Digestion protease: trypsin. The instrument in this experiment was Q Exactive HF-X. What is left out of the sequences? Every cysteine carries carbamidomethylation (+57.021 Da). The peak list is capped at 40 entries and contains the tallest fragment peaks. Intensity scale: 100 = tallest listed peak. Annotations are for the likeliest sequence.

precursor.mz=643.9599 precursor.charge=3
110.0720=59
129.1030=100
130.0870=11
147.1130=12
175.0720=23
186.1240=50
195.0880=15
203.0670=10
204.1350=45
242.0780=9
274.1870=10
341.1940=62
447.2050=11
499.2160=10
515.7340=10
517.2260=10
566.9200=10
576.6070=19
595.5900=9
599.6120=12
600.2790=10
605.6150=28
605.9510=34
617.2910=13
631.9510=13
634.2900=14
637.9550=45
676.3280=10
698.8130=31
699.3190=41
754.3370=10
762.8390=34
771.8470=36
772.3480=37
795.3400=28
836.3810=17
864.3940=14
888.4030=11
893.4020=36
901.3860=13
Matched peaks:
147.1130: y1+
204.1350: y2+
341.1940: y3+
699.3190: y6+
836.3810: y7+
893.4020: y8+
447.2050: y8++
515.7340: y9++
771.8470: y14++
576.6070: y16+++
605.6150: y17+++
203.0670: b2+
517.2260: b5+
795.3400: b15++
129.1030: y1-H2O+
130.0870: y1-NH3+
186.1240: y2-H2O+
634.2900: y12-H2O++
698.8130: y13-NH3++
762.8390: y14-H2O++
242.0780: b3-H2O+
499.2160: b5-H2O+
175.0720: a2+
637.9550: precursor-H2O+++
195.0880: internal HG
110.0720: immonium H
605.9510: y17+++ isotope
772.3480: y14++ isotope
Interpretation: DSGKEQGPTHGHGWDHGK (very strong, 99%)
Theoretical neutral mass: 1928.8514 Da; Precursor error: +3.4 ppm